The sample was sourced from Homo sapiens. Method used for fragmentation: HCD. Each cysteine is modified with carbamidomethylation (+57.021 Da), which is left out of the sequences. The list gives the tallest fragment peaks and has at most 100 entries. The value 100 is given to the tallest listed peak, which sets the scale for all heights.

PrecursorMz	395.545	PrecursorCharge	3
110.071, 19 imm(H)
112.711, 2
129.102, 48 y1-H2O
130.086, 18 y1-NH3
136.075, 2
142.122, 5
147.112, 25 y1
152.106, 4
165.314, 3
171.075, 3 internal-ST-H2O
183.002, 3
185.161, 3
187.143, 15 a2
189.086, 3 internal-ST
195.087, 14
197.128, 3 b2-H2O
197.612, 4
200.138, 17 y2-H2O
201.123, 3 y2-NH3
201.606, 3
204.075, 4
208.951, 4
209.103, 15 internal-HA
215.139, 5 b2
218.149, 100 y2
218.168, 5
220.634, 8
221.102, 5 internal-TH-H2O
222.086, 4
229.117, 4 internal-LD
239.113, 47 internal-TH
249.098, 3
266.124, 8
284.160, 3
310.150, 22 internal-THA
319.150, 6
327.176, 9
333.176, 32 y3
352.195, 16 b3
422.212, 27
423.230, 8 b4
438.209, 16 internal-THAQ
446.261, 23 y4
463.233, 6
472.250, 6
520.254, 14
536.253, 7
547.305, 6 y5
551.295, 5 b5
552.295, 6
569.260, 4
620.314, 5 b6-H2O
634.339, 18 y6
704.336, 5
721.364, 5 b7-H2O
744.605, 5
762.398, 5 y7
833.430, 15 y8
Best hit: LTHAQSTLDAK (0.99)
Modified residues: none; Molecular formula: C50H85N15O18; Explained intensity: 74%; Bonds covered: 9 of 10; Source protein: 3-beta-hydroxysteroid-Delta(8),Delta(7)-isomerase (EBP, Q15125); Position in protein: 211-221; Precursor neutral mass: 1183.613 Da; Stretches of unproven order: L1-T2